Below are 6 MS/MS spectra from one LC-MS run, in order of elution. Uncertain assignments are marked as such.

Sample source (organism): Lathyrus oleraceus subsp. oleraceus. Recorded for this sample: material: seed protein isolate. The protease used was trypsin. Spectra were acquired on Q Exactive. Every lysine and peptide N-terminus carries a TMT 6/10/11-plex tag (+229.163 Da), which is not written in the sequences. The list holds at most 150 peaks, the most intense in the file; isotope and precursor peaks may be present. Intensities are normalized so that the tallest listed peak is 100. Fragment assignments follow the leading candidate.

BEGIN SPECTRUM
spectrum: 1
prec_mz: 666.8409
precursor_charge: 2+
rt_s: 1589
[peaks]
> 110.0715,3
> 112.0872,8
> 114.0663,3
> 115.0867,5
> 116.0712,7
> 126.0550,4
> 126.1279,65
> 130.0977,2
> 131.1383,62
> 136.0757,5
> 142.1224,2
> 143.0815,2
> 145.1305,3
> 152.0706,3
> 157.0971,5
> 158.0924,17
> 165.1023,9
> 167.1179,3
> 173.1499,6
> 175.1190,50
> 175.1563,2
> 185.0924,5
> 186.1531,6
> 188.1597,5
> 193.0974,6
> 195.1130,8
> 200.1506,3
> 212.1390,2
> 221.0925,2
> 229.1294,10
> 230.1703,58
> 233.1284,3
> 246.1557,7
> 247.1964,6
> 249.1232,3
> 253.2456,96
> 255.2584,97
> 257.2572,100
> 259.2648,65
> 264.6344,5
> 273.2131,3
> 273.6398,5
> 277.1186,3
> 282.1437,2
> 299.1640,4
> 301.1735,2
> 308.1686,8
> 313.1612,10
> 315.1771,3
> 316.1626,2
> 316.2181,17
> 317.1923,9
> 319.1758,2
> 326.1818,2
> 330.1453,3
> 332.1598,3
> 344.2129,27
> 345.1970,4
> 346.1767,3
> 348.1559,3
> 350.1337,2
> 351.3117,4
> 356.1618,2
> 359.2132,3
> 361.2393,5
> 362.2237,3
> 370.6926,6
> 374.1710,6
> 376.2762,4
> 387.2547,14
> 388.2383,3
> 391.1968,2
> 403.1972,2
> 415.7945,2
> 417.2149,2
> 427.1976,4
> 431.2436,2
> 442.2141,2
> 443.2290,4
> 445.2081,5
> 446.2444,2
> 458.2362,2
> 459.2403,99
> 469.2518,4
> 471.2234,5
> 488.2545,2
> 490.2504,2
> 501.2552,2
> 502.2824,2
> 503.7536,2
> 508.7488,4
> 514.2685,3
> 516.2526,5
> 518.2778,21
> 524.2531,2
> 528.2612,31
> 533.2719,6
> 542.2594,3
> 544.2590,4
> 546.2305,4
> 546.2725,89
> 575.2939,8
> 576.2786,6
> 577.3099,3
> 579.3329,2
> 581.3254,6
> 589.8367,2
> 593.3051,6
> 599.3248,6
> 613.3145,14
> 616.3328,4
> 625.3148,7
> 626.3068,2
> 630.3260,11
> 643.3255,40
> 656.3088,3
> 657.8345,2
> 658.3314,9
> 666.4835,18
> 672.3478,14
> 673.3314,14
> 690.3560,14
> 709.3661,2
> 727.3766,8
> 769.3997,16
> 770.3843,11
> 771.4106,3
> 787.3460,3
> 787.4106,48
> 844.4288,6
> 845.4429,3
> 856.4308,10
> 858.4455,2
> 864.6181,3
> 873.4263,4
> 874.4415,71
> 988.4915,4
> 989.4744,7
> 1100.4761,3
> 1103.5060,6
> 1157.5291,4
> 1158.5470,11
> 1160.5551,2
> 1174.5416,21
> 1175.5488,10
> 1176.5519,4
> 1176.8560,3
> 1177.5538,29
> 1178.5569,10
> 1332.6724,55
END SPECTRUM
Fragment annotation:
  112.0872 imm. R-NH3
  115.0867 AA-CO internal
  126.1279 reporter
  131.1383 reporter
  136.0757 imm. Y
  143.0815 AA internal
  157.0971 SP-CO internal
  158.0924 y1-NH3
  167.1179 PP-CO internal
  175.1190 y1
  185.0924 SP internal
  195.1130 PP internal
  229.1294 y2-NH3
  230.1703 cleaved tag
  246.1557 y2
  249.1232 P[Oxidation]Y-CO internal
  277.1186 P[Oxidation]Y internal
  282.1437 SPP internal
  316.2181 a1
  317.1923 y3
  344.2129 b1
  348.1559 P[Oxidation]YA internal
  374.1710 PP[Oxidation]Y internal
  431.2436 a2
  442.2141 b2-NH3
  445.2081 PP[Oxidation]YA internal
  459.2403 b2
  471.2234 PPP[Oxidation]Y internal
  518.2778 a3
  528.2612 b3-H2O
  542.2594 PPP[Oxidation]YA internal
  546.2725 b3
  576.2786 y5-NH3
  593.3051 y5
  625.3148 b4-H2O
  643.3255 b4
  657.8345 prec-H2O²⁺
  658.3314 prec-NH3²⁺
  673.3314 y6-NH3
  690.3560 y6
  770.3843 y7-NH3
  787.4106 y7
  856.4308 y8-H2O
  874.4415 y8
  989.4744 y9
  1332.6724 prec
Sequence: NDSPPP[Oxidation]YAAR
How sure: likely

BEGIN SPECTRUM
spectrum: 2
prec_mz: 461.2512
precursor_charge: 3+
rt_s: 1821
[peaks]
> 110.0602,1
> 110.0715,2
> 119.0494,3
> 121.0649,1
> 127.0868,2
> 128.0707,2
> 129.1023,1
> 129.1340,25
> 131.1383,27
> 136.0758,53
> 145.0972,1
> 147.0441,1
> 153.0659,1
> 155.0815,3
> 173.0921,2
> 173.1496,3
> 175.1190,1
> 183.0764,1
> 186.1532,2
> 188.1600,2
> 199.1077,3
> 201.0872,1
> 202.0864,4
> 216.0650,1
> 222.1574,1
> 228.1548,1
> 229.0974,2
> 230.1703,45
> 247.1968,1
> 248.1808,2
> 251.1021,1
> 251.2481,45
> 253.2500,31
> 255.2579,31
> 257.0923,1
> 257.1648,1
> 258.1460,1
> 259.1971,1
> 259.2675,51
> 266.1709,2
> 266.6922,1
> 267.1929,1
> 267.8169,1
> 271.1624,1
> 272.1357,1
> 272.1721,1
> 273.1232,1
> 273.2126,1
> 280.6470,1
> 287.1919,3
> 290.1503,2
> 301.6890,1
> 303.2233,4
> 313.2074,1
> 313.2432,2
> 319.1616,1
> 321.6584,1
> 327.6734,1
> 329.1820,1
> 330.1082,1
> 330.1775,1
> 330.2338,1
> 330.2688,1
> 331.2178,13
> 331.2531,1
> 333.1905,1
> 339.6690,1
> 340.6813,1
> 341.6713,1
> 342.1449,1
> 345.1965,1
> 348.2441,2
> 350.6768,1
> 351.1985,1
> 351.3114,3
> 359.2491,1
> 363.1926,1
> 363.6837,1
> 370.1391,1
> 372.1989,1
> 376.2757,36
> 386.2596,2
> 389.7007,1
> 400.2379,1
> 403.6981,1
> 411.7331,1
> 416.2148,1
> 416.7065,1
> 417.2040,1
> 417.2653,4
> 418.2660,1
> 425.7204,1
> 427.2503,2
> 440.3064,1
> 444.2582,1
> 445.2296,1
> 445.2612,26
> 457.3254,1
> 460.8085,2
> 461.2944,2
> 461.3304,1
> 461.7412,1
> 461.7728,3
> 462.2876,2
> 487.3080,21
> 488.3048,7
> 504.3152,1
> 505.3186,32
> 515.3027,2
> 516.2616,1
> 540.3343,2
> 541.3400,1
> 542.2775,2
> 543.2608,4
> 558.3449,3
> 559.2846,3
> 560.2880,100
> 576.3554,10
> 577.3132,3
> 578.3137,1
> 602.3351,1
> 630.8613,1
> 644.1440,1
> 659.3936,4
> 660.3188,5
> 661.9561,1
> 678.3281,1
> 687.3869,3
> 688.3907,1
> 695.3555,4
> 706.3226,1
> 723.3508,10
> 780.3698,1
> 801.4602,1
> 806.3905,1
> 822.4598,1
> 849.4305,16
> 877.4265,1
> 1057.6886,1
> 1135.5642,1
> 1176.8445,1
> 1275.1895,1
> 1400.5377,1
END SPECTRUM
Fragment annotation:
  127.0868 T[Dehydrated]A-CO internal
  129.1340 reporter
  131.1383 reporter
  136.0758 imm. Y
  155.0815 T[Dehydrated]A internal
  173.0921 AE-CO internal
  183.0764 AE-H2O internal
  201.0872 AE internal
  230.1703 cleaved tag
  303.2233 a1
  331.2178 b1
  359.2491 y1-NH3
  376.2757 y1
  411.7331 y5²⁺
  417.2653 a2
  418.2660 a2 isotope
  427.2503 b2-H2O
  445.2612 b2
  487.3080 y2-H2O
  505.3186 y2
  542.2775 b3-H2O
  543.2608 b3-NH3
  558.3449 y3-H2O
  560.2880 b3
  576.3554 y3
  659.3936 y4
  695.3555 a4
  706.3226 b4-NH3
  723.3508 b4
  806.3905 b5
  822.4598 y5
  849.4305 a6
  877.4265 b6
Sequence: TNDYT[Dehydrated]AEK
How sure: probable
Modified residues: dehydration on T5; Matched intensity: 61%; Bond coverage: 7 of 7; Order taken from the database: none

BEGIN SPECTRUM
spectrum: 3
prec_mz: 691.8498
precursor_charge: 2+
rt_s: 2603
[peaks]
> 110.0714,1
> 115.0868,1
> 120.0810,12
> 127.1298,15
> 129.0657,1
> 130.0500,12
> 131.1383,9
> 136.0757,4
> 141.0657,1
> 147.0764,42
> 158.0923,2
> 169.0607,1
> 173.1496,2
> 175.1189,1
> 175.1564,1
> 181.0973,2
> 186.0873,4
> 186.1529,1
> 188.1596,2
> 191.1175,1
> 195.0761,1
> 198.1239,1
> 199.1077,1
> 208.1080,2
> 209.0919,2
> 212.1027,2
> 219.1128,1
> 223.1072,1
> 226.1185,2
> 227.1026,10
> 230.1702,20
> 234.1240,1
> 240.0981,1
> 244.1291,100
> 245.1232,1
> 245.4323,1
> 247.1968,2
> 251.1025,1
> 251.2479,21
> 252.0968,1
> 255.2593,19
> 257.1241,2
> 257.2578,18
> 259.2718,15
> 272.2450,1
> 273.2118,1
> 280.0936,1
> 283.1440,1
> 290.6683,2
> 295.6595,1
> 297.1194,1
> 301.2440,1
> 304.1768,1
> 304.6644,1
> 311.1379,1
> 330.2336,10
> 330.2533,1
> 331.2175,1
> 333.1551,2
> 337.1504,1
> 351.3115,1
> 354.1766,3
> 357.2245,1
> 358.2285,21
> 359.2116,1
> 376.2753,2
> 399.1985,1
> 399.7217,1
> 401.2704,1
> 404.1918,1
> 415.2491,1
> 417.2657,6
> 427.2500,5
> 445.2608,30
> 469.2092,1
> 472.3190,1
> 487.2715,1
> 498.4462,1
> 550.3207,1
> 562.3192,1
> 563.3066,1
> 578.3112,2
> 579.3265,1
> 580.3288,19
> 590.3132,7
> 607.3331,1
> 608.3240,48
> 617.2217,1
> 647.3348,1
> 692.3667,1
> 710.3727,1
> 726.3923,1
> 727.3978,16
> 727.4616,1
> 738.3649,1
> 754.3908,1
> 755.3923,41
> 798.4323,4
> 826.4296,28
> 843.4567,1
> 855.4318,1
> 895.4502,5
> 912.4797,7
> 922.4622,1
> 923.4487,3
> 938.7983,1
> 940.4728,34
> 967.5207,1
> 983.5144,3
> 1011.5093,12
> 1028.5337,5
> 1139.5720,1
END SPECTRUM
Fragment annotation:
  120.0810 imm. F
  127.1298 reporter
  129.0657 y1-H2O
  131.1383 reporter
  136.0757 imm. Y
  147.0764 y1
  158.0923 AN-CO internal
  186.0873 AN internal
  191.1175 FA-CO internal
  219.1128 FA internal
  223.1072 SY-CO internal
  226.1185 y2-H2O
  227.1026 y2-NH3
  230.1702 cleaved tag
  244.1291 y2
  251.1025 SY internal
  257.1241 ANA internal
  283.1440 YF-CO internal
  311.1379 YF internal
  330.2336 a1
  333.1551 FAN internal
  354.1766 y3-H2O
  358.2285 b1
  404.1918 FANA internal
  417.2657 a2
  427.2500 b2-H2O
  445.2608 b2
  469.2092 SYFA internal
  580.3288 a3
  590.3132 b3-H2O
  608.3240 b3
  727.3978 a4
  738.3649 b4-NH3
  755.3923 b4
  798.4323 a5
  826.4296 b5
  912.4797 a6
  922.4622 b6-H2O
  923.4487 b6-NH3
  940.4728 b6
  983.5144 a7
  1011.5093 b7
  1139.5720 b8
Sequence: QSYFANAQPQ
How sure: confident
Modified residues: only the fixed ones; Matched intensity: 78%; Bond coverage: 9 of 9; Order taken from the database: none

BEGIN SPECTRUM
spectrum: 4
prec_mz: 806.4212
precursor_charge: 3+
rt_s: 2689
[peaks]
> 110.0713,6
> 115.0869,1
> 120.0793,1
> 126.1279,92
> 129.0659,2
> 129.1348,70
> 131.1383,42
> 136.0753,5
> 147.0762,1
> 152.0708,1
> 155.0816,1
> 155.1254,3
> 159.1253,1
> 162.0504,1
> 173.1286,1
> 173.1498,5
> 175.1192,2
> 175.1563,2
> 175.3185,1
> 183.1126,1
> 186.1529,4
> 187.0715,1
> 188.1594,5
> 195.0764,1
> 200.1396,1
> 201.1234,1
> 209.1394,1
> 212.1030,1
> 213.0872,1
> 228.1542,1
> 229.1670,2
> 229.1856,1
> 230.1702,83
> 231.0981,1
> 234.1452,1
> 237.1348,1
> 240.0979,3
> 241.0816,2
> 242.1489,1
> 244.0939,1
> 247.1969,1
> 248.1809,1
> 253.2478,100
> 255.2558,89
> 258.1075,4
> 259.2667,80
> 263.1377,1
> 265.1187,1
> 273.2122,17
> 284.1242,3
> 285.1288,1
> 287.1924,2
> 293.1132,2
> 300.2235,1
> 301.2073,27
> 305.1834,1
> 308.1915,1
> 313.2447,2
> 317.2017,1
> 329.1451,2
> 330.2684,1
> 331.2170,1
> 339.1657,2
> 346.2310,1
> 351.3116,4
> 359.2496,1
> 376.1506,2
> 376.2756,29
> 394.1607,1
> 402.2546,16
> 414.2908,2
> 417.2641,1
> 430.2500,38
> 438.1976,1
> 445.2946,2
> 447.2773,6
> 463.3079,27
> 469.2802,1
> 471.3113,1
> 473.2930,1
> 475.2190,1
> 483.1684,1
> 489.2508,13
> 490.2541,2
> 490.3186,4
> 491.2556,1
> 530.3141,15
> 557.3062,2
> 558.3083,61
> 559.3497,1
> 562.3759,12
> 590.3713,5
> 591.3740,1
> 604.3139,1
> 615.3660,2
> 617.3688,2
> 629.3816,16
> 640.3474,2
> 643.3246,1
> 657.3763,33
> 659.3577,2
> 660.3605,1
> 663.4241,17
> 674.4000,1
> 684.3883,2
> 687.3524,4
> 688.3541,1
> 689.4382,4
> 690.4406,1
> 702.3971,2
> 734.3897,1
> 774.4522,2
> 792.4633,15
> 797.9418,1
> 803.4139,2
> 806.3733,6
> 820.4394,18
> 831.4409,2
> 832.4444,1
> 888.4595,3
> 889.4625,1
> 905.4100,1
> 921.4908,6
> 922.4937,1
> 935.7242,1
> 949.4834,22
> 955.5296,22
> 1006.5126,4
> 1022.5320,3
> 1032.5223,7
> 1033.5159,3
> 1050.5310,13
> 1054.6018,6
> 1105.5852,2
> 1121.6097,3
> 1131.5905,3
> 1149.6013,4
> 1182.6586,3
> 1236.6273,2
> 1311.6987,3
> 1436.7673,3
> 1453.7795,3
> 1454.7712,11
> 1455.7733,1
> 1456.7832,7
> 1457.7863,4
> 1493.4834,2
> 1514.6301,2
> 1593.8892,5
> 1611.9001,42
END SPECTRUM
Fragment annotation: none made
Sequence: none found

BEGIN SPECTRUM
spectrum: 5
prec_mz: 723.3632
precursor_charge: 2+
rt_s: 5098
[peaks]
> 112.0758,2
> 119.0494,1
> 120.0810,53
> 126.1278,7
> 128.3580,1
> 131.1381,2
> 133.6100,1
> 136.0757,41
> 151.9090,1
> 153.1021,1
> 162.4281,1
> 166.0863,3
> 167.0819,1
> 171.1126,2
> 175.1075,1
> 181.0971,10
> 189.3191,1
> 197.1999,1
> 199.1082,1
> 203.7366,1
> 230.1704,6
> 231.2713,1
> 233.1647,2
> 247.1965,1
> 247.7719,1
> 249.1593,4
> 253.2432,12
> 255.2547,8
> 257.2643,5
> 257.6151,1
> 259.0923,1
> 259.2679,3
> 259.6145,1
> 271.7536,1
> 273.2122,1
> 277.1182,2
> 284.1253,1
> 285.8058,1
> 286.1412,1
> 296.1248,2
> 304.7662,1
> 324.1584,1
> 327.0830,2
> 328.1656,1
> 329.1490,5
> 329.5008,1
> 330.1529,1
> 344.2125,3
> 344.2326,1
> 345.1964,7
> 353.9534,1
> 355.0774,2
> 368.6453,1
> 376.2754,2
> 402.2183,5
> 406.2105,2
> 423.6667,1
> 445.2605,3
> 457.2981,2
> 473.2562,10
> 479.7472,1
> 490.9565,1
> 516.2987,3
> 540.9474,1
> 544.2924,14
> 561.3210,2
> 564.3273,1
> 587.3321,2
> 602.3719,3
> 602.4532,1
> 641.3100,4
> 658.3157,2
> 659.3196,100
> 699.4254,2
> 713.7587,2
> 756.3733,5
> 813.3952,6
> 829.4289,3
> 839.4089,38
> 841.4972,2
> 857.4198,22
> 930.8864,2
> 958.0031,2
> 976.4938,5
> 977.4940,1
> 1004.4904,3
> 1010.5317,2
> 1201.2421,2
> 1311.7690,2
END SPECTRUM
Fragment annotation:
  120.0810 imm. F
  126.1278 reporter
  131.1381 reporter
  136.0757 imm. Y
  166.0863 y1
  171.1126 PT-CO internal
  181.0971 PT-H2O internal
  199.1082 PT internal
  230.1704 cleaved tag
  284.1253 ADP internal
  329.1490 y2
  330.1529 y2 isotope
  345.1964 b1
  402.2183 b2
  445.2605 a3
  473.2562 b3
  516.2987 a4
  544.2924 b4
  641.3100 b5-H2O
  659.3196 b5
  756.3733 b6
  829.4289 a7
  839.4089 b7-H2O
  857.4198 b7
  976.4938 a8
  977.4940 a8 isotope
  1004.4904 b8
Sequence: DGAADPTFLYF
How sure: confident
Modified residues: only the fixed ones; Matched intensity: 74%; Bond coverage: 10 of 10; Order taken from the database: none

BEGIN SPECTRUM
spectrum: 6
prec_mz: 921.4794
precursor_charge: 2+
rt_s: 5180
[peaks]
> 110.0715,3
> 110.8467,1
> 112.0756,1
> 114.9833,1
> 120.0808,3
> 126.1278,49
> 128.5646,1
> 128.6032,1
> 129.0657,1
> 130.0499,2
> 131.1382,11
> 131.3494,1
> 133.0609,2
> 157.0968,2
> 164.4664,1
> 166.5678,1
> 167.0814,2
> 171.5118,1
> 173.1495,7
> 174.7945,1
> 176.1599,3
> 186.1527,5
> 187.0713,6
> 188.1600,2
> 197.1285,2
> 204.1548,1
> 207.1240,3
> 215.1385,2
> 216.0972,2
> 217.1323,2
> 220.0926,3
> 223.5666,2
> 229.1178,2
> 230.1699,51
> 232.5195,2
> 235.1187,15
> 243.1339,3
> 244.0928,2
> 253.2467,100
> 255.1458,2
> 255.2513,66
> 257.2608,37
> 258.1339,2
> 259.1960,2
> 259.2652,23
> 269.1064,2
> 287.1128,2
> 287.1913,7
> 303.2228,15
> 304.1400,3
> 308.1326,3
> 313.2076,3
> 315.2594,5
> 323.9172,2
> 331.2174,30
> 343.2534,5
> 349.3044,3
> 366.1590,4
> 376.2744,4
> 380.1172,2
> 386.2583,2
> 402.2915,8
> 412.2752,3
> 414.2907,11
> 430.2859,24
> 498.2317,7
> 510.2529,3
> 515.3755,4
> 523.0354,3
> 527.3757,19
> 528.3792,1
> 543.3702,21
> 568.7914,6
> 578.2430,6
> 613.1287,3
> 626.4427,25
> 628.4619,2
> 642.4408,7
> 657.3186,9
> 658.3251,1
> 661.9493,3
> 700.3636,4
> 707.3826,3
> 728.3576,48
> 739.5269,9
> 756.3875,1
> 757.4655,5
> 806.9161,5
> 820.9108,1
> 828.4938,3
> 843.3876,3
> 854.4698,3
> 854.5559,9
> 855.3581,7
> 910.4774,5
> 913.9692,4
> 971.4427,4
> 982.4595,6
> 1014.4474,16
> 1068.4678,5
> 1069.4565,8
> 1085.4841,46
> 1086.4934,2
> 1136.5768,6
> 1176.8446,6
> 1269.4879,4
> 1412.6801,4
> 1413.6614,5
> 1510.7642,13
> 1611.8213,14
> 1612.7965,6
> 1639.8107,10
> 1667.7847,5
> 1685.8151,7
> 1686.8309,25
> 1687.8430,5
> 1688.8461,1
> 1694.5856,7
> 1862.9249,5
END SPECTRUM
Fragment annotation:
  120.0808 imm. F
  126.1278 reporter
  131.1382 reporter
  230.1699 cleaved tag
  303.2228 a1
  331.2174 b1
  380.1172 NQD[Cation:Na] internal
  402.2915 a2
  412.2752 b2-H2O
  430.2859 b2
  515.3755 a3
  543.3702 b3
  642.4408 b4
  757.4655 b5
  843.3876 y7
  971.4427 y8
  1068.4678 y9-NH3
  1085.4841 y9
  1086.4934 y9 isotope
  1136.5768 b8
  1510.7642 b11
  1611.8213 a12
  1639.8107 b12
Sequence: TVLVDNQDFLNELA and a sodium ion in place of a proton (+21.982 Da), position not fixed by the fragments
How sure: probable